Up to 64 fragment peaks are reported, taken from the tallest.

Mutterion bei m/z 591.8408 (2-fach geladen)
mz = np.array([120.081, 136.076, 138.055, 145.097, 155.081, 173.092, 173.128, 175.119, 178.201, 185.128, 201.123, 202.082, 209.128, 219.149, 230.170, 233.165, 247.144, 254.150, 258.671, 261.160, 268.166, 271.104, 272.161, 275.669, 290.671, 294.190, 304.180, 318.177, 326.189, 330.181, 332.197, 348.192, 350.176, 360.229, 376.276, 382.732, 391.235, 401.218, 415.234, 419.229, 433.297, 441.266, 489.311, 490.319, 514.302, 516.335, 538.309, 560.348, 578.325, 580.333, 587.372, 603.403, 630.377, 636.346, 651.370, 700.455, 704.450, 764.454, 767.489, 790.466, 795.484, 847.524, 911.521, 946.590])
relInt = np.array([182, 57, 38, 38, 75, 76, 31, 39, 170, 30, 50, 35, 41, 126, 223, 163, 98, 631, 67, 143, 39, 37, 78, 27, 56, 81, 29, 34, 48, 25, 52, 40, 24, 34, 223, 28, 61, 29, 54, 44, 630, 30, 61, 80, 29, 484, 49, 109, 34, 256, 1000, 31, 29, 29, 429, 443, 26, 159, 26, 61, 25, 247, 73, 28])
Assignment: ATVFLAM(ox)GK(tmt), 99%
PTMs: oxidation on M7 and a TMT 6/10/11-plex tag on K9; Formula: C51[13C]4H92N11[15N]O14S; Calculated monoisotopic mass: 1181.6681 Da; Precursor mass error: -0.9 ppm; Cleavages seen: 7 of 8; Protein match: DnaJ homolog subfamily C member 3 (Dnajc3, Q91YW3); Taxon: Mus musculus; Precursor neutral mass: 1181.667 Da; Stretches of unproven order: A1-T2
Peak identities: y4-CH4SO (587.372), b3-H2O (254.150), y2 (433.297), y3-CH4SO (516.335), y5-CH4SO (700.455), y4 (651.370), y3 (580.333), y6-CH4SO (847.524), y1 (376.276), tag ion (230.170), immonium F (120.081), y5 (764.454), y4-CH4SO 2+ (294.190), b3 (272.161), b2 (173.092), b2-H2O (155.081), y6 (911.521), a4 (391.235), FLA internal (332.197), y4 2+ (326.189), b4 (419.229), TVF internal (348.192), a2 (145.097), VFL internal (360.229), b4-H2O (401.218), b5-H2O (514.302), y7-CH4SO (946.590), y5 2+ (382.732), TVF-H2O internal (330.181)

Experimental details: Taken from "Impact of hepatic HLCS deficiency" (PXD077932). Biological source: Mus musculus. Sample conditions: run type: fraction series; material: liver; genotype: Hlcs floxed; time: 24 h fasted; tmt mix: eGFP-injected control and iCre-injected Hlcs liver knockout; fraction: 3. Proteolytic enzyme: trypsin. Measured on Orbitrap Fusion Lumos (HCD).